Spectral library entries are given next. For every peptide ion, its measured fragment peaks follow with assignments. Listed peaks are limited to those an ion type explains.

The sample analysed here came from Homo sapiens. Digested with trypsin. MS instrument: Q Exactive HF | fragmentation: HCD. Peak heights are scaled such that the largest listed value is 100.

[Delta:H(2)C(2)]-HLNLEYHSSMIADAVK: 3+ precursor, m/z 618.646
[
pic 129.102 / 52 (y1-H2O)
pic 130.086 / 57 (y1-NH3)
pic 136.075 / 52 (Y immonium)
pic 136.086 / 74 (a1)
pic 147.112 / 100 (y1)
pic 164.081 / 70 (b1)
pic 200.138 / 33 (int(LN-CO))
pic 228.134 / 23 (int(LN))
pic 246.180 / 19 (y2)
pic 249.171 / 17 (a2)
pic 277.165 / 43 (b2)
pic 391.207 / 31 (b3)
pic 409.207 / 33 (y8-NH3++)
pic 467.230 / 16 (b7++)
pic 501.744 / 10 (b8-H2O++)
pic 504.291 / 17 (b4)
pic 510.748 / 12 (b8++)
pic 545.258 / 42 (b9-H2O++)
pic 554.263 / 27 (b9++)
pic 610.777 / 30 (b10-H2O++)
pic 633.333 / 55 (b5)
pic 769.355 / 17 (b13++)
pic 796.397 / 46 (b6)
]
Probability: 90%